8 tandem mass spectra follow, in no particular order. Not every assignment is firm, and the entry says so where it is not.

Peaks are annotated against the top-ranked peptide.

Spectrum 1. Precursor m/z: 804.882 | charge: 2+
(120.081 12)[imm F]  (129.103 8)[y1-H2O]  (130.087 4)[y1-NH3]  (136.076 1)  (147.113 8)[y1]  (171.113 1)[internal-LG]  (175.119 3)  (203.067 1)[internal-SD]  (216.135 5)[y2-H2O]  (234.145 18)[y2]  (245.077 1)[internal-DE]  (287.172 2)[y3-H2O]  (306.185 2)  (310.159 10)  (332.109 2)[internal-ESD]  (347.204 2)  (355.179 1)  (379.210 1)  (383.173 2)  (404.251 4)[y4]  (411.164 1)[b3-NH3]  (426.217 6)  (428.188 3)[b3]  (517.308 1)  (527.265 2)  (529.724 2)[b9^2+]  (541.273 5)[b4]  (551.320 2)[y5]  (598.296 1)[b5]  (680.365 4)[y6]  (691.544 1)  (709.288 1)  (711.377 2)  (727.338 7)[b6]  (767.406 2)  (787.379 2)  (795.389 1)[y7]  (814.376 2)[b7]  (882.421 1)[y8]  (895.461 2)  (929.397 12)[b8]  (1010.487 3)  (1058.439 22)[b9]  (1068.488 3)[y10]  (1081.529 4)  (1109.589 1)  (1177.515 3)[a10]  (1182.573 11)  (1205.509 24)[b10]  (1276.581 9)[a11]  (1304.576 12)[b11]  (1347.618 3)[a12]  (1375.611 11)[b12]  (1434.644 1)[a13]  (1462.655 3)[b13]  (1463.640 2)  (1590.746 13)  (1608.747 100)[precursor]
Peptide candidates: {"[+27.9949]-RNELGESDEFVASK": "toss-up"}

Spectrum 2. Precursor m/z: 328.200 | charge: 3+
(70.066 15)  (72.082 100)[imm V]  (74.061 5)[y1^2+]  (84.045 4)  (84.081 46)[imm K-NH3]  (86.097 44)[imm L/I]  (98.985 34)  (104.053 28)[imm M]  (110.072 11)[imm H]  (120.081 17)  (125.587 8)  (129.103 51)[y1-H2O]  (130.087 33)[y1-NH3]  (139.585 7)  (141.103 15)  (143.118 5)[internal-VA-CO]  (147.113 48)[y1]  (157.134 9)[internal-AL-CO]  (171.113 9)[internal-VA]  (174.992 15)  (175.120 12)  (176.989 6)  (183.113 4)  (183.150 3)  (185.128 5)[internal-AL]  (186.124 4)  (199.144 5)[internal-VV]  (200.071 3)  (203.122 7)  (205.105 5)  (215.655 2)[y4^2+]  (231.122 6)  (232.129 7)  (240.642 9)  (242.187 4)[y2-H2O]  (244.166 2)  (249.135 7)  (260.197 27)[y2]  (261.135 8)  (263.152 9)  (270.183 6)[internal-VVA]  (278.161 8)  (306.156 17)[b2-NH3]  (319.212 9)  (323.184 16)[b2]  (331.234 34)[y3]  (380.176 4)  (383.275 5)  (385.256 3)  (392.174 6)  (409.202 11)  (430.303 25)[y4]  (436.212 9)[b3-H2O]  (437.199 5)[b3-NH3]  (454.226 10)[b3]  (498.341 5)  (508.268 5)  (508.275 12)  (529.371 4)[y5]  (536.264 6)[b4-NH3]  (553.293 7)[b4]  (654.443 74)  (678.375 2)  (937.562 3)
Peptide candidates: {"K[+57.0215]HMVVALK": "likely", "KH[+57.0215]MVVALK": "long shot"}
Too few site-determining ions to place the modification firmly.

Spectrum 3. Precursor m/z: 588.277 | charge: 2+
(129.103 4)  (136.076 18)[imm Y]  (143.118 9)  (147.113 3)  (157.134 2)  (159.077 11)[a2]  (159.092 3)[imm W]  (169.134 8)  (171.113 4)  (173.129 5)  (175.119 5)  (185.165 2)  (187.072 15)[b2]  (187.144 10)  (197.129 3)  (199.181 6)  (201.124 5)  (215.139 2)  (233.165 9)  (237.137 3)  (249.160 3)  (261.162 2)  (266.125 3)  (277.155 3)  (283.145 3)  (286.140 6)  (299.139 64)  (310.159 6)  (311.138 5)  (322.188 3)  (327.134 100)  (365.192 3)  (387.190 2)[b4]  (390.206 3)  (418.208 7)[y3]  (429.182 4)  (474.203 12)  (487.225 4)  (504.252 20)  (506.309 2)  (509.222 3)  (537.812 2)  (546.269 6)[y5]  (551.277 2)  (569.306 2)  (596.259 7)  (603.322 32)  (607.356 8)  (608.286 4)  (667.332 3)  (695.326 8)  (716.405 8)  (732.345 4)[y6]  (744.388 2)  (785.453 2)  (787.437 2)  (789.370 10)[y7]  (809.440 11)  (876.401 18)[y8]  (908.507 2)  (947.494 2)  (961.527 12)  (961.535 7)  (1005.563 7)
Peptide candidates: {"DALSGWGAHVY": "very likely"}
Modified residues: none
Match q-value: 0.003
Specificity: one end was not made by the enzyme

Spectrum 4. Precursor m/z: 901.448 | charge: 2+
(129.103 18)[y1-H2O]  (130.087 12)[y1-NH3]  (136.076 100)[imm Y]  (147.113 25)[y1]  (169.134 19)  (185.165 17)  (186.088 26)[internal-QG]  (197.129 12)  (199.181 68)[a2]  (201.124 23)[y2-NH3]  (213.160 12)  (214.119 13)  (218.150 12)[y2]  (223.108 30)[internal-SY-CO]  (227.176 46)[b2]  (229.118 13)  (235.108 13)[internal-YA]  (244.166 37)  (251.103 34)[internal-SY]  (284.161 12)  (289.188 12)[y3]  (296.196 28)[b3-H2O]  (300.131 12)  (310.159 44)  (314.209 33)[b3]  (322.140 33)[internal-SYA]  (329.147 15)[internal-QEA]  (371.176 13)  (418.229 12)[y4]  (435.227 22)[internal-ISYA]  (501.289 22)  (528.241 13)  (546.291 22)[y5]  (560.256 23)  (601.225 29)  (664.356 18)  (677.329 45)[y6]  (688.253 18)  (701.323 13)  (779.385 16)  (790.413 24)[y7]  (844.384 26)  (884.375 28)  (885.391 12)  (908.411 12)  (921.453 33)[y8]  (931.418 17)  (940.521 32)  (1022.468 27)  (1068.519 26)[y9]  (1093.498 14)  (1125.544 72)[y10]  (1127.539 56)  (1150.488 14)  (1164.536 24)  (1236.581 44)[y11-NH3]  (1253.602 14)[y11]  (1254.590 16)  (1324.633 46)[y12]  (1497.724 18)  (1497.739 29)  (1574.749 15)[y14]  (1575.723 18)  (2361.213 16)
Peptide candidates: {"IISYAQGFMLMQEAAK as its M+1 isotope": "very likely"}
Modified residues: none

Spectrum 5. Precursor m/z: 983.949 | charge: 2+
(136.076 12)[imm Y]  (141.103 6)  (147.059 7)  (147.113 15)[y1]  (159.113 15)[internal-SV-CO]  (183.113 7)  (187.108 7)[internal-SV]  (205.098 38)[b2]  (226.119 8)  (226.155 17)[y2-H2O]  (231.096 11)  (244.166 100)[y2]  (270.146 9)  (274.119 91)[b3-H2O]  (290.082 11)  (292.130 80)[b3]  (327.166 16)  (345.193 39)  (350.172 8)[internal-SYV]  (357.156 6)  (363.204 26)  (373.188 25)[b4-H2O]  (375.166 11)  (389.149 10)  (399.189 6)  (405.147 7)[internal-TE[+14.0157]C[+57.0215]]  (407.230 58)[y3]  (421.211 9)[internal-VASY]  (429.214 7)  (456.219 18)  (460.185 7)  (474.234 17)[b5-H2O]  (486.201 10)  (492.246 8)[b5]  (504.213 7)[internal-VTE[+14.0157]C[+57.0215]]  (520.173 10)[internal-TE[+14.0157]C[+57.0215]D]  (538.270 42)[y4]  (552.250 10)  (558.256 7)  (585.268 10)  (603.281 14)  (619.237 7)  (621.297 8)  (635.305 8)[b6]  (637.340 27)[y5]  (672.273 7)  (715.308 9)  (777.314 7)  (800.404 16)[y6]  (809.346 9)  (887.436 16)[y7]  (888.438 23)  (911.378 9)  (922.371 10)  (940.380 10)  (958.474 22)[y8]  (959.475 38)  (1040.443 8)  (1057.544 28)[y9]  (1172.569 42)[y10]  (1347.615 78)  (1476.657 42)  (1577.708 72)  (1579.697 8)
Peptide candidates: {"FGSVTE[+14.0157]C[+57.0215]DVASYVMYPK": "very likely"}
Modified residues: methylation on E6 and carbamidomethylation on C7
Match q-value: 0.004

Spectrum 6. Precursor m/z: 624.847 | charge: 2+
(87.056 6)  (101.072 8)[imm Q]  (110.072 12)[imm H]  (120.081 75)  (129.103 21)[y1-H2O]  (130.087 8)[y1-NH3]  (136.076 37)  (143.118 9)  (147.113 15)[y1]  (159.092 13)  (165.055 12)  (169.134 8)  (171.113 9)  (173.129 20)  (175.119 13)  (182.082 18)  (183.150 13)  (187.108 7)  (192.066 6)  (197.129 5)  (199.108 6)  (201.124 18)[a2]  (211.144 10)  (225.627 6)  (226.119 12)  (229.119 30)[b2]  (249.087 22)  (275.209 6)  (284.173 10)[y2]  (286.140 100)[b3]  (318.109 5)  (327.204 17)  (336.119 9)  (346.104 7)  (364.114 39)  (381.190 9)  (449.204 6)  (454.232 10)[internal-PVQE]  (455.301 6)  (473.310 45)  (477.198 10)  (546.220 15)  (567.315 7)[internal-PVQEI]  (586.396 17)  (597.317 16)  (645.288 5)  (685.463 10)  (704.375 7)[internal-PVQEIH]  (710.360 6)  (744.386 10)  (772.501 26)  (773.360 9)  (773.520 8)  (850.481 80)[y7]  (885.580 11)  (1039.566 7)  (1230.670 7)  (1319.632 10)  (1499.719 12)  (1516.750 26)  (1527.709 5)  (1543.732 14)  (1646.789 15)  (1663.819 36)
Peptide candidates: {"S[+27.9949]LGIPVQEIHK": "likely", "[+27.9949]-SLGIPVQEIHK": "long shot"}
Too few site-determining ions to place the modification firmly.

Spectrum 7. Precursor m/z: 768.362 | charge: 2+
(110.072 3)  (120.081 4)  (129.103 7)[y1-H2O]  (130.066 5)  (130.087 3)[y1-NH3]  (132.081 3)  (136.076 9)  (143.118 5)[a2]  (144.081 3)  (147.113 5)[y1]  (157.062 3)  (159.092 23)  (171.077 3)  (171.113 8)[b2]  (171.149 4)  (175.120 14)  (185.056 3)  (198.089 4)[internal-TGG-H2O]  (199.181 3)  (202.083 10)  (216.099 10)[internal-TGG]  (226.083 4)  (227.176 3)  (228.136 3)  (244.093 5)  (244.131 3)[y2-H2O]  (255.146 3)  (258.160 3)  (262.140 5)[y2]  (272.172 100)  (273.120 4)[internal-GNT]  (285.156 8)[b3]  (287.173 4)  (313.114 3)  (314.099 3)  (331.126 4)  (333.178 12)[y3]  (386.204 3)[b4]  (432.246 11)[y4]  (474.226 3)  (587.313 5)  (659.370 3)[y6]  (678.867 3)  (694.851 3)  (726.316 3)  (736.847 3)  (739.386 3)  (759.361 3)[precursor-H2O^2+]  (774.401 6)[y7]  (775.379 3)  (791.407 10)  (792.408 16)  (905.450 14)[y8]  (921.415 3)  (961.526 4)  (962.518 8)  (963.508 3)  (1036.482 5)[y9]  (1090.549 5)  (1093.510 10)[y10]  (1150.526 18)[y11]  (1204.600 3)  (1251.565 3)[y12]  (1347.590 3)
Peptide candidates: {"IGNTGGMMDNIVAS[+27.9949]K": "very likely"}
Modified residues: formylation on S14
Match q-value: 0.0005

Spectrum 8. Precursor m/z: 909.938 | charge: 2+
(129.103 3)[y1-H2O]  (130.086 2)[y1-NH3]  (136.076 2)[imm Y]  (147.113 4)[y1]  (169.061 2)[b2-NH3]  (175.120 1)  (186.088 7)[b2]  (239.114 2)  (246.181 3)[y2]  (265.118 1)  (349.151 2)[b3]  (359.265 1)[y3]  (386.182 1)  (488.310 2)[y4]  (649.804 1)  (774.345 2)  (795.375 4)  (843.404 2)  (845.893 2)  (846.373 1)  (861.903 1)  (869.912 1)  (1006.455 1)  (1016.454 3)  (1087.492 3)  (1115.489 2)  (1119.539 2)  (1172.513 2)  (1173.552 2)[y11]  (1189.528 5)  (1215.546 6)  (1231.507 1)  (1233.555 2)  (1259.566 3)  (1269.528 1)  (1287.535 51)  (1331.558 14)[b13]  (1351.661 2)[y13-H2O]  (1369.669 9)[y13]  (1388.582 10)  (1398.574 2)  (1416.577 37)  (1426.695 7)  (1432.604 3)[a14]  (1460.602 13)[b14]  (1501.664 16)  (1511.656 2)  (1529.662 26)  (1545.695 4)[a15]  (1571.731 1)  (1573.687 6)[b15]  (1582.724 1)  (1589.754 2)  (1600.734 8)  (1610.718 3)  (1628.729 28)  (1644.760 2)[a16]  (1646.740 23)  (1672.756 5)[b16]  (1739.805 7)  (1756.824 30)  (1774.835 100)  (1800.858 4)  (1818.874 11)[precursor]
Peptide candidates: {"GQYTPVGAYLAGDEIVK with a potassium ion in place of a proton (+37.956 Da) (unlocalised)": "very likely"}

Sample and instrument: The sample comes from Sordaria macrospora. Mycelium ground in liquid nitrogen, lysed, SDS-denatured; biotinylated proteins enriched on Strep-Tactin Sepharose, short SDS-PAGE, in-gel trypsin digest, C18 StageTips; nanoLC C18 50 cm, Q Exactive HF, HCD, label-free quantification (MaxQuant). Protein cleavage by trypsin. MS instrument: Q Exactive HF. The peak lists were processed by MaxQuant, which moves fragments of known charge to their 1+ m/z.